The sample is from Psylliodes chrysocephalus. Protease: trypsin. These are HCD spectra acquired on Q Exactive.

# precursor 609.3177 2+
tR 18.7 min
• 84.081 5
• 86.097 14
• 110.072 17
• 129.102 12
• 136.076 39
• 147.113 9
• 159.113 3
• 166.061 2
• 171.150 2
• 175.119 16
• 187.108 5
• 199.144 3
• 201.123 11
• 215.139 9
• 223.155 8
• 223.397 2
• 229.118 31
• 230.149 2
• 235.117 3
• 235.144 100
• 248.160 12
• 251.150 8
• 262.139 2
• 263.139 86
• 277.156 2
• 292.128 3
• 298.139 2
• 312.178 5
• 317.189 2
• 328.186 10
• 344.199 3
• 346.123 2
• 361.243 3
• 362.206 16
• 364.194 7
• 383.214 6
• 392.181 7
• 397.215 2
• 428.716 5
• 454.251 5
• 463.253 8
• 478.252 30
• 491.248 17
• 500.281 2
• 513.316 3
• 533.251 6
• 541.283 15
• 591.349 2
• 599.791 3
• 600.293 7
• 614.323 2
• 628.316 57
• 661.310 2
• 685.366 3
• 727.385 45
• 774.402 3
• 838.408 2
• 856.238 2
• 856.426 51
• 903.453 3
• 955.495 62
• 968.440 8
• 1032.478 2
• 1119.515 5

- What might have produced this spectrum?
  YVVEVSSAAHR 99%

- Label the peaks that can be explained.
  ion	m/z
H immonium	110.072
Y immonium	136.076
int(VV-CO)	171.150
y1	175.119
int(VV)	199.144
int(VE-CO)	201.123
int(VE)	229.118
a2	235.144
y5-H2O(2+)	262.139
b2	263.139
y2	312.178
int(VVE)	328.186
b3-H2O	344.199
b3	362.206
y7(2+)	364.194
y3	383.214
y8(2+)	428.716
y4	454.251
a4	463.253
y9(2+)	478.252
b4	491.248
y5	541.283
y6	628.316
y7	727.385
y8-H2O	838.408
y8	856.426
y9	955.495
Apparently also in the isolation window: VSEELQAAEDK [z=2] - y1 147.113, b2 187.108, y6 661.310, y7 774.402, y9 1032.478, y10 1119.515